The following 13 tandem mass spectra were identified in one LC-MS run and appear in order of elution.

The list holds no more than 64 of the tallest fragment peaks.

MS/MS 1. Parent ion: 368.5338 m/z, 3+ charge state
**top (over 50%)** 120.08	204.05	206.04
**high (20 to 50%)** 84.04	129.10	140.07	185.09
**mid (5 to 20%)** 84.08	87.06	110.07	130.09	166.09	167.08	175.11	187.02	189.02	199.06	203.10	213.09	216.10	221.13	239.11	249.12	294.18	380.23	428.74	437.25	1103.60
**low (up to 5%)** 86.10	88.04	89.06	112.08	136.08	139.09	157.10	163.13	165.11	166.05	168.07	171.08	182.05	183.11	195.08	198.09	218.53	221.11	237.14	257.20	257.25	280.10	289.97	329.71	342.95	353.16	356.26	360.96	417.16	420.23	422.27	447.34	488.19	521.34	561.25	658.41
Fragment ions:
| m/z | ion |
|---|---|
| 166.09 | y1 |
| 294.18 | y2 |
| 422.27 | y3 |
| 521.34 | y4 |
| 658.41 | y5 |
| 329.71 | y5 2+ |
| 380.23 | y6 2+ |
| 437.25 | y7 2+ |
| 428.74 | y7-NH3 2+ |
| 213.09 | b2-H2O |
| 203.10 | a2 |
| 353.16 | NTH internal |
| 356.26 | VKK internal |
| 84.08 | immonium K-NH3 |
| 87.06 | immonium N |
| 110.07 | immonium H |
| 120.08 | immonium F |
Proposed peptides: {"ETNTHVKKF": "99%"}
Precursor error: +2.2 ppm
Protein: Tropomodulin-2 (TMOD2, Q9NZR1)
Protein positions: 223-231
Organism: Homo sapiens
Measured neutral mass: 1102.580 Da

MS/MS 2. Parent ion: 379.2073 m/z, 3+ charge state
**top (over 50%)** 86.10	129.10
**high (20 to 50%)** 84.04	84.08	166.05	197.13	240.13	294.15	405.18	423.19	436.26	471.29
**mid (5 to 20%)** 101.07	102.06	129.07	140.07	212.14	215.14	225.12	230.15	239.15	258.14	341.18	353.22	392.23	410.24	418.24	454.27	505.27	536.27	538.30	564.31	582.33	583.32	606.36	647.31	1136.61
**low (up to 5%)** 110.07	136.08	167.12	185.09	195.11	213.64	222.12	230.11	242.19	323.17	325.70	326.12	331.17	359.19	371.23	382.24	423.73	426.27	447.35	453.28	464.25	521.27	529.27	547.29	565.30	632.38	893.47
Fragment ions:
| m/z | ion |
|---|---|
| 166.05 | y1 |
| 294.15 | y2 |
| 423.19 | y3 |
| 536.27 | y4 |
| 893.47 | y7 |
| 371.23 | b3 |
| 230.15 | y2-CH4SO |
| 359.19 | y3-CH4SO |
| 405.18 | y3-H2O |
| 647.31 | y5-NH3 |
| 225.12 | b2-H2O |
| 353.22 | b3-H2O |
| 454.27 | b4-H2O |
| 582.33 | b5-H2O |
| 102.06 | a1 |
| 215.14 | a2 |
| 471.29 | LKTQ internal |
| 84.08 | immonium K-NH3 |
| 86.10 | immonium L/I |
| 101.07 | immonium Q |
Proposed peptides: {"ELKTQIEKM(+15.99)": "99%"}
Precursor error: +4.1 ppm
Protein: CAP-Gly domain-containing linker protein 1 (CLIP1, P30622)
Protein positions: 658-666
Organism: Homo sapiens
Measured neutral mass: 1134.600 Da

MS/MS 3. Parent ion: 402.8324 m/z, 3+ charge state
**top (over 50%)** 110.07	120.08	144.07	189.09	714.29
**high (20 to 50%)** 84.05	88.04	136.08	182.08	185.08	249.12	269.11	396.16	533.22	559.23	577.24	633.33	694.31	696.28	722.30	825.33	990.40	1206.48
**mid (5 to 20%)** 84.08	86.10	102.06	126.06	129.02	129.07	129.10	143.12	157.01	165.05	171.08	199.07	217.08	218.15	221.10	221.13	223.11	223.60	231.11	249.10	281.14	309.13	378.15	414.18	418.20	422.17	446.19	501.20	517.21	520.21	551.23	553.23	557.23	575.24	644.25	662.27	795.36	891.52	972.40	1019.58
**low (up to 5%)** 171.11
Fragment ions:
| m/z | ion |
|---|---|
| 182.08 | y1 |
| 269.11 | y2 |
| 520.21 | y5 |
| 577.24 | y6 |
| 714.29 | y7 |
| 422.17 | y8 2+ |
| 990.40 | y9 |
| 217.08 | b2 |
| 559.23 | y6-H2O |
| 696.28 | y7-H2O |
| 825.33 | y8-H2O |
| 972.40 | y9-H2O |
| 199.07 | b2-H2O |
| 88.04 | a1 |
| 189.09 | a2 |
| 1206.48 | parent |
| 221.13 | TF-CO internal |
| 231.11 | TF-H2O internal |
| 249.12 | TF internal |
| 309.13 | HGGG internal |
| 396.16 | FEH-H2O internal |
| 414.18 | FEH internal |
| 84.05 | immonium E-H2O |
| 102.06 | immonium E |
| 110.07 | immonium H |
| 120.08 | immonium F |
| 136.08 | immonium Y |
Proposed peptides: {"DTFEHGGGHSY": "99%"}
Precursor error: +1.3 ppm
Protein: Transcription factor SOX-6 (SOX6, P35712)
Protein positions: 351-361
Organism: Homo sapiens
Measured neutral mass: 1205.475 Da

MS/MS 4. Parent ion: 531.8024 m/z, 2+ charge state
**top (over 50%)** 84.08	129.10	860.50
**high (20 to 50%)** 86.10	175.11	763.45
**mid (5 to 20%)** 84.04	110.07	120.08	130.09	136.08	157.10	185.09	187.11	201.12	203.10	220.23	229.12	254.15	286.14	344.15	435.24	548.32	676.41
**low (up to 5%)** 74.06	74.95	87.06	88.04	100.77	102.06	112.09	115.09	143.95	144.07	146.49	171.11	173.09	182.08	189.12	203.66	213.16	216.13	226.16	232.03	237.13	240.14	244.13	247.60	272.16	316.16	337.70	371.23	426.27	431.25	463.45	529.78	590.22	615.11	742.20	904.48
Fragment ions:
| m/z | ion |
|---|---|
| 182.08 | y1 |
| 435.24 | y3 |
| 548.32 | y4 |
| 676.41 | y5 |
| 763.45 | y6 |
| 860.50 | y7 |
| 203.10 | b2 |
| 185.09 | b2-H2O |
| 74.06 | a1 |
| 175.11 | a2 |
| 272.16 | a3 |
| 216.13 | SK internal |
| 286.14 | TPS internal |
| 426.27 | PSKI internal |
| 84.08 | immonium K-NH3 |
| 86.10 | immonium L/I |
| 112.09 | immonium R-NH3 |
| 136.08 | immonium Y |
Proposed peptides: {"TTPSKIPRY": "99%"}
Precursor error: +3.1 ppm
Protein: Centrosomal protein 43 (CEP43, O95684)
Protein positions: 169-177
Organism: Homo sapiens
Measured neutral mass: 1061.590 Da

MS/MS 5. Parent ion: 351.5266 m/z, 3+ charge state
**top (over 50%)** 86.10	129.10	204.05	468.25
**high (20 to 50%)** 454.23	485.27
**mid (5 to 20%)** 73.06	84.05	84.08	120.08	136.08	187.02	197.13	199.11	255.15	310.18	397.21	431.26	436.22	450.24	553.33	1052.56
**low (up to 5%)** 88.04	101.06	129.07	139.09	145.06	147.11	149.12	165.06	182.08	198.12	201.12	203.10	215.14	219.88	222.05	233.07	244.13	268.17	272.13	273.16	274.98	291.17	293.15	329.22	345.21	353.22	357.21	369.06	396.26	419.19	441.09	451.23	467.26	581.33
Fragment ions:
| m/z | ion |
|---|---|
| 182.08 | y1 |
| 310.18 | y2 |
| 397.21 | y3 |
| 199.11 | y3 2+ |
| 454.23 | y4 |
| 293.15 | y2-NH3 |
| 436.22 | y4-H2O |
| 353.22 | b3-H2O |
| 468.25 | b4-H2O |
| 581.33 | b5-H2O |
| 291.17 | b5-H2O 2+ |
| 215.14 | a2 |
| 1052.56 | parent |
| 255.15 | GSK-H2O internal |
| 273.16 | GSK internal |
| 357.21 | IKD internal |
| 84.05 | immonium E-H2O |
| 84.08 | immonium K-NH3 |
| 86.10 | immonium L/I |
| 88.04 | immonium D |
| 136.08 | immonium Y |
Proposed peptides: {"EIKDIGSKY": "99%"}
Precursor error: +2.8 ppm
Protein: Reticulon-3 (RTN3, O95197)
Protein positions: 702-710
Organism: Homo sapiens
Measured neutral mass: 1051.558 Da

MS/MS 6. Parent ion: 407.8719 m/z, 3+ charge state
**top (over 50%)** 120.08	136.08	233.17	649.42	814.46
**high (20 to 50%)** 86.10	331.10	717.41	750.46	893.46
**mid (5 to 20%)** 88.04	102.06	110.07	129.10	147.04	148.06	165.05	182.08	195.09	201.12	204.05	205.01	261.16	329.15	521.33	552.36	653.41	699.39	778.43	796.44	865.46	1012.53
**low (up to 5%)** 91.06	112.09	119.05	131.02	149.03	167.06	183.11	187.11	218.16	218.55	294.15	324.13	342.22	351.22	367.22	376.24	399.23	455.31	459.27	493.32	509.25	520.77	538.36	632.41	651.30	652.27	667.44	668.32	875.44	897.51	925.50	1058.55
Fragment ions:
| m/z | ion |
|---|---|
| 182.08 | y1 |
| 329.15 | y2 |
| 652.27 | y5 |
| 893.46 | b8 |
| 520.77 | b9 2+ |
| 875.44 | b8-H2O |
| 88.04 | a1 |
| 201.12 | a2 |
| 865.46 | a8 |
| 324.13 | EGH internal |
| 342.22 | RGK internal |
| 455.31 | LRGK internal |
| 86.10 | immonium L/I |
| 102.06 | immonium E |
| 110.07 | immonium H |
| 112.09 | immonium R-NH3 |
| 120.08 | immonium F |
| 136.08 | immonium Y |
Proposed peptides: {"DLRGKEGHFY": "90%"}
Precursor error: +0.0 ppm
Protein: Phospholipid transfer protein (PLTP, P55058)
Protein positions: 53-62
Organism: Homo sapiens
Measured neutral mass: 1220.594 Da

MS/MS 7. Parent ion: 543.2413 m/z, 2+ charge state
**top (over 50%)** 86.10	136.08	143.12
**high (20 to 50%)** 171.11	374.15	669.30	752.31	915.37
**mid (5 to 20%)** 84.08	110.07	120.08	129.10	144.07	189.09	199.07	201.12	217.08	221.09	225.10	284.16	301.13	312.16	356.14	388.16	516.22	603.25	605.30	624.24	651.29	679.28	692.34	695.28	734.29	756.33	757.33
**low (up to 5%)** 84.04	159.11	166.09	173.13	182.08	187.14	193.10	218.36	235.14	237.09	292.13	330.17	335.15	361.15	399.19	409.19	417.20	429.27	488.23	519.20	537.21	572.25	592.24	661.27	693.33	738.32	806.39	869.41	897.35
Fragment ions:
| m/z | ion |
|---|---|
| 237.09 | y2 |
| 374.15 | y3 |
| 537.21 | y4 |
| 624.24 | y5 |
| 695.28 | y6 |
| 752.31 | y7 |
| 915.37 | y8 |
| 171.11 | b2 |
| 356.14 | y3-H2O |
| 519.20 | y4-H2O |
| 734.29 | y7-H2O |
| 897.35 | y8-H2O |
| 143.12 | a2 |
| 193.10 | YG-CO internal |
| 221.09 | YG internal |
| 225.10 | HS internal |
| 292.13 | YGA internal |
| 301.13 | YH internal |
| 388.16 | SYH internal |
| 110.07 | immonium H |
| 136.08 | immonium Y |
Proposed peptides: {"AVYGASYHSM": "99%"}
Precursor error: +3.0 ppm
Protein: Transmembrane protein 208 (TMEM208, Q9BTX3)
Protein positions: 62-71
Organism: Homo sapiens
Measured neutral mass: 1084.468 Da

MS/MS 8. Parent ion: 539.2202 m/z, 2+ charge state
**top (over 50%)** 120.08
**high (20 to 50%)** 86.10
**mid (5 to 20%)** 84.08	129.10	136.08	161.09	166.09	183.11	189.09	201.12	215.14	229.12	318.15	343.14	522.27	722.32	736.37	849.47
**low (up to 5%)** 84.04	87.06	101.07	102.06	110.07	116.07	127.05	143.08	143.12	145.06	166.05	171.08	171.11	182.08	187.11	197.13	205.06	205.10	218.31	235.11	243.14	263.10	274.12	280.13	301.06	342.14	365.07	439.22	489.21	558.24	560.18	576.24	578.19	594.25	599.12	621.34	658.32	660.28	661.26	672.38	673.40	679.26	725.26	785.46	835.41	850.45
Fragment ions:
| m/z | ion |
|---|---|
| 166.09 | y1 |
| 280.13 | y2 |
| 189.09 | b2 |
| 594.25 | b7 |
| 263.10 | y2-NH3 |
| 725.26 | y8-NH3 |
| 171.08 | b2-H2O |
| 318.15 | b3-H2O |
| 576.24 | b7-H2O |
| 161.09 | a2 |
| 87.06 | immonium N |
| 120.08 | immonium F |
Proposed peptides: {"TSFGGSGM(+15.99)GNF": "90%"}
Precursor error: +2.4 ppm
Protein: DnaJ homolog subfamily B member 6 (DNAJB6, O75190)
Protein positions: 178-188
Organism: Homo sapiens
Measured neutral mass: 1076.426 Da

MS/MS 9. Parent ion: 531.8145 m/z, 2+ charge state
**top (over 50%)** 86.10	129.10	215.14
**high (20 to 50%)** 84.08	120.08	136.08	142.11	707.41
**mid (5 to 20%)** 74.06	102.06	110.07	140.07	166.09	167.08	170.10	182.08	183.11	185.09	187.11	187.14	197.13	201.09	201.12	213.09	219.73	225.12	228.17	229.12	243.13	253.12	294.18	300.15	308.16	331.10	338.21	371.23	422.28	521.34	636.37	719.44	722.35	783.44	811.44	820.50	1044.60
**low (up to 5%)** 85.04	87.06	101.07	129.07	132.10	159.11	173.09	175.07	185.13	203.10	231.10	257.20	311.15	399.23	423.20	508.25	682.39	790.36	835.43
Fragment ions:
| m/z | ion |
|---|---|
| 166.09 | y1 |
| 294.18 | y2 |
| 422.28 | y3 |
| 521.34 | y4 |
| 636.37 | y5 |
| 707.41 | y6 |
| 820.50 | y7 |
| 243.13 | b2 |
| 225.12 | b2-H2O |
| 338.21 | b3-H2O |
| 102.06 | a1 |
| 215.14 | a2 |
| 185.13 | IA internal |
| 228.17 | VK internal |
| 257.20 | KK internal |
| 300.15 | IAD internal |
| 399.23 | IADV internal |
| 84.08 | immonium K-NH3 |
| 86.10 | immonium L/I |
| 120.08 | immonium F |
Proposed peptides: {"EIIADVKKF": "99%"}
Precursor error: +2.2 ppm
Protein: Ran-binding protein 17 (RANBP17, Q9H2T7)
Protein positions: 131-139
Organism: Homo sapiens
Measured neutral mass: 1061.614 Da

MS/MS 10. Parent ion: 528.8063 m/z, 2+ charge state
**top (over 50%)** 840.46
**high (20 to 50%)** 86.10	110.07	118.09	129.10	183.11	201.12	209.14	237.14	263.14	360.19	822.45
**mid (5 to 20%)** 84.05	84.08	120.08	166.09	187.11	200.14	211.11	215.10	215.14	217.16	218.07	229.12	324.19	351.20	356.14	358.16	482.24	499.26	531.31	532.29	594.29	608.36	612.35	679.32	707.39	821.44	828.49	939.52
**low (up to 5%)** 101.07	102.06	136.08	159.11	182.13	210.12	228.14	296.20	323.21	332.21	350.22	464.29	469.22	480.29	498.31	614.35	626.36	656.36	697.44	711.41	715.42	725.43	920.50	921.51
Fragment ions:
| m/z | ion |
|---|---|
| 118.09 | y1 |
| 217.16 | y2 |
| 715.42 | y6 |
| 828.49 | y7 |
| 464.29 | y8 2+ |
| 229.12 | b2 |
| 498.31 | b4 |
| 626.36 | b5 |
| 725.43 | b6 |
| 840.46 | b7 |
| 939.52 | b8 |
| 211.11 | b2-H2O |
| 324.19 | b3-H2O |
| 480.29 | b4-H2O |
| 608.36 | b5-H2O |
| 822.45 | b7-H2O |
| 921.51 | b8-H2O |
| 102.06 | a1 |
| 201.12 | a2 |
| 697.44 | a6 |
| 187.11 | VD-CO internal |
| 200.14 | QV-CO internal |
| 215.10 | VD internal |
| 228.14 | QV internal |
| 499.26 | RQVD internal |
| 84.05 | immonium E-H2O |
| 86.10 | immonium L/I |
| 101.07 | immonium Q |
Proposed peptides: {"EVIRQVDVV": "99%"}
Precursor error: +0.5 ppm
Protein: S-adenosylhomocysteine hydrolase-like protein 1 (AHCYL1, O43865)
Protein positions: 362-370
Organism: Homo sapiens
Measured neutral mass: 1055.598 Da

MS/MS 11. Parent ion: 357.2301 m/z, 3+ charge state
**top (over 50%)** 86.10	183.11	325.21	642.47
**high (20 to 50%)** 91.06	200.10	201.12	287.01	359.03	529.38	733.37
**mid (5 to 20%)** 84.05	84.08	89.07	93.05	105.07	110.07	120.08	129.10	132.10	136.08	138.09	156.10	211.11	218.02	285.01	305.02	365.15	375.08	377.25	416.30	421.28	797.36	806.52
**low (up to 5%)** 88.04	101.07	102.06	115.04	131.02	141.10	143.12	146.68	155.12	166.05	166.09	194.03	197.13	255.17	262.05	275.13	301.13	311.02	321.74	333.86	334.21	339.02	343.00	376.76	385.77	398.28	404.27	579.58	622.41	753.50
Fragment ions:
| m/z | ion |
|---|---|
| 132.10 | y1 |
| 416.30 | y3 |
| 529.38 | y4 |
| 642.47 | y5 |
| 321.74 | y5 2+ |
| 421.28 | y7 2+ |
| 398.28 | y3-H2O |
| 753.50 | y6-NH3 |
| 377.25 | y6-NH3 2+ |
| 211.11 | b2-H2O |
| 102.06 | a1 |
| 201.12 | a2 |
| 84.05 | immonium E-H2O |
| 84.08 | immonium K-NH3 |
| 86.10 | immonium L/I |
| 101.07 | immonium Q |
Proposed peptides: {"EVAQIIRKL": "99%"}
Precursor error: +2.7 ppm
Protein: Centrosomal protein of 104 kDa (CEP104, O60308)
Protein positions: 209-217
Organism: Homo sapiens
Measured neutral mass: 1068.668 Da

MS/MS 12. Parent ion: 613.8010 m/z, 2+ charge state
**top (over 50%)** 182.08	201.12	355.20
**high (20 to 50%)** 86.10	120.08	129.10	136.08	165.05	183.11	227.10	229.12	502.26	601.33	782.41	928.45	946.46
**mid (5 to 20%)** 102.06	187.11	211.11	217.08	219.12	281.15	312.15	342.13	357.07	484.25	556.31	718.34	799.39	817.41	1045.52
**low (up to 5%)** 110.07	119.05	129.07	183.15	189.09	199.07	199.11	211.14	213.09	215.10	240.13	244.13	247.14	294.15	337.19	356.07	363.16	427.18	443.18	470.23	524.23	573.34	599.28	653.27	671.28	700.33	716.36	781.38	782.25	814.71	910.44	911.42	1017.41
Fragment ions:
| m/z | ion |
|---|---|
| 182.08 | y1 |
| 281.15 | y2 |
| 556.31 | y4 |
| 782.41 | y6 |
| 229.12 | b2 |
| 799.39 | b7 |
| 946.46 | b8 |
| 1045.52 | b9 |
| 211.11 | b2-H2O |
| 312.15 | b3-H2O |
| 427.18 | b4-H2O |
| 524.23 | b5-H2O |
| 653.27 | b6-H2O |
| 781.38 | b7-H2O |
| 928.45 | b8-H2O |
| 102.06 | a1 |
| 201.12 | a2 |
| 189.09 | TD-CO internal |
| 199.07 | TD-H2O internal |
| 199.11 | PE-CO internal |
| 213.09 | DP internal |
| 217.08 | TD internal |
| 227.10 | PE internal |
| 247.14 | FV internal |
| 337.19 | PEK-H2O internal |
| 342.13 | DPE internal |
| 355.20 | PEK internal |
| 443.18 | TDPE internal |
| 470.23 | DPEK internal |
| 502.26 | PEKF internal |
| 601.33 | PEKFV internal |
| 120.08 | immonium F |
| 136.08 | immonium Y |
Proposed peptides: {"EVTDPEKFVY": "99%"}
Precursor error: +0.6 ppm
Protein: Probable tRNA (uracil-O(2)-)-methyltransferase (TRMT44, Q8IYL2)
Protein positions: 322-331
Organism: Homo sapiens
Measured neutral mass: 1225.587 Da

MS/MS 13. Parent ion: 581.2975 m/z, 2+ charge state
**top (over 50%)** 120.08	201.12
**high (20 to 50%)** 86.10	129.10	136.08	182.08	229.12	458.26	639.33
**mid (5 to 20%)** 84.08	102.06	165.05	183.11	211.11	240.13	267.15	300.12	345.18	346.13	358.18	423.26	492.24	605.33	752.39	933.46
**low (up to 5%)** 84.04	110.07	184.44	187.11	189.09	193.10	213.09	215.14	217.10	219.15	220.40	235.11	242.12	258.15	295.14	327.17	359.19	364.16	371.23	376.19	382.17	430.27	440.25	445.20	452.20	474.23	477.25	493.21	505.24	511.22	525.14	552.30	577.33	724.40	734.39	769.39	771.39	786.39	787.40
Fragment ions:
| m/z | ion |
|---|---|
| 182.08 | y1 |
| 423.26 | y3 |
| 552.30 | y4 |
| 639.33 | y5 |
| 786.39 | y6 |
| 933.46 | y7 |
| 229.12 | b2 |
| 376.19 | b3 |
| 211.11 | b2-H2O |
| 358.18 | b3-H2O |
| 505.24 | b4-H2O |
| 102.06 | a1 |
| 201.12 | a2 |
| 235.11 | FS internal |
| 240.13 | EK-H2O internal |
| 258.15 | EK internal |
| 267.15 | FF-CO internal |
| 295.14 | FF internal |
| 327.17 | SEK-H2O internal |
| 345.18 | SEK internal |
| 371.23 | EKI internal |
| 382.17 | FFS internal |
| 458.26 | SEKI internal |
| 492.24 | FSEK internal |
| 511.22 | FFSE internal |
| 84.04 | immonium E-H2O |
| 84.08 | immonium K-NH3 |
| 86.10 | immonium L/I |
| 120.08 | immonium F |
| 136.08 | immonium Y |
Proposed peptides: {"EVFFSEKIY": "99%"}
Precursor error: +4.4 ppm
Protein: Proteasome subunit alpha type-4 (PSMA4, P25789)
Protein positions: 58-66
Organism: Homo sapiens
Measured neutral mass: 1160.580 Da

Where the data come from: The sample under study is from Homo sapiens. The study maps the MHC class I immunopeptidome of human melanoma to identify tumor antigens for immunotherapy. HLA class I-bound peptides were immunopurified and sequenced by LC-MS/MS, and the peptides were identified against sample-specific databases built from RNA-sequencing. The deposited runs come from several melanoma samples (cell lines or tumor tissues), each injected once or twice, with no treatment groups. Sample conditions: extract: MHC class I immunoprecipitated peptides. Proteolytic digestion was not part of the sample preparation. Data acquired on orbitrap.